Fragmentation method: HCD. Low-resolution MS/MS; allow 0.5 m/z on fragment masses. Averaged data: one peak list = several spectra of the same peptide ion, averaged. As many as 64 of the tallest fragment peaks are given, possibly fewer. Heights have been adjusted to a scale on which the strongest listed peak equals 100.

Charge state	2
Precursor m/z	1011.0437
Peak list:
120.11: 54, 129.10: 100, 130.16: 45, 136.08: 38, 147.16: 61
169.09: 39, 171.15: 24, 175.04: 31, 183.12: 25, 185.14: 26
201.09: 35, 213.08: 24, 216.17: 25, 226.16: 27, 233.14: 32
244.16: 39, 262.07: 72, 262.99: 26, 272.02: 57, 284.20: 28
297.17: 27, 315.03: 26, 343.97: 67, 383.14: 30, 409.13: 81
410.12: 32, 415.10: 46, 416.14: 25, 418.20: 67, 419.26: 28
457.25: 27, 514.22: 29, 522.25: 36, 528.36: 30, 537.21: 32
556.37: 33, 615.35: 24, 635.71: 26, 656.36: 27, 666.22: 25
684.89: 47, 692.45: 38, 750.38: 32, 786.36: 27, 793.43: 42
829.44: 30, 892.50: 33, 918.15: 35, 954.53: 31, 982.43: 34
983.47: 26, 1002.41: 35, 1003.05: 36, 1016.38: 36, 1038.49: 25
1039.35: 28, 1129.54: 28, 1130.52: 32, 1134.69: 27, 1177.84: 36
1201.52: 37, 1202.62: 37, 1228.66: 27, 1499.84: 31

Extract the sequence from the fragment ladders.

Precursor record: m/z 1011.0437 | charge 2+ | neutral mass 2020.073 Da.

Reading the y ions from the C-terminus, with water plus a proton (19.018) as the start:
y1 147.16: +128.14 = K/Q
y2 262.07: +114.91 = D
y3 409.13: +147.06 = F
y4 522.25: +113.12 = L/I
y6 692.45: +170.20 = tentatively A + V, or G + L/I, order unknown
y7 793.43: +100.98 = T
y8 892.50: +99.07 = V
y10 1134.69: +242.19 = tentatively E + L/I, or K/Q + N, order unknown
Final y -> MH+: 886.39 = residues not identified by this step

Stepping through the b ions from the N-terminus, beginning from a proton (1.007):
b? 457.25: +456.24 = residues not identified by this step
b? 556.37: +99.12 = V
b? 786.36: +229.99 = tentatively D + D, or E + T, or M + V, order unknown
b? 1016.38: +230.02 = tentatively D + D, or E + T, or M + V, order unknown
b? 1129.54: +113.16 = L/I
b? 1228.66: +99.12 = V
b? 1499.84: +271.18 = tentatively D + R, order unknown

Given the precursor mass, the b ion at 786.36 and the y ion at 1134.69 break bonds that are 101.04 apart: T
Given the precursor mass, the b ion at 1016.38 and the y ion at 1134.69 break bonds that are 128.98 apart: E

Result: (456.24 Da)V(229.99 Da)TELVT(170.20 Da)LFD(K/Q), incomplete where a mass is shown. L stands for leucine or isoleucine, which have the same mass.

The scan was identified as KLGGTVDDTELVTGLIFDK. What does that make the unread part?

456.24 = KLGGT (calculated 456.270)
229.99 = DD (calculated 230.054)
170.20 = GL (calculated 170.106)
Peptide mass: 2020.073 Da (calculated).

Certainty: 0.99
What each peak is: {"y1": 147.16, "y2": 262.07, "y3": 409.13, "y4": 522.25, "y6": 692.45, "y7": 793.43, "y8": 892.50, "y10": 1134.69, "b5": 457.25, "b6": 556.37, "b8": 786.36, "b10": 1016.38, "b11": 1129.54, "b12": 1228.66, "b15": 1499.84, "b15++": 750.38, "y1-H2O": 129.10, "a6": 528.36, "imm(F)": 120.11}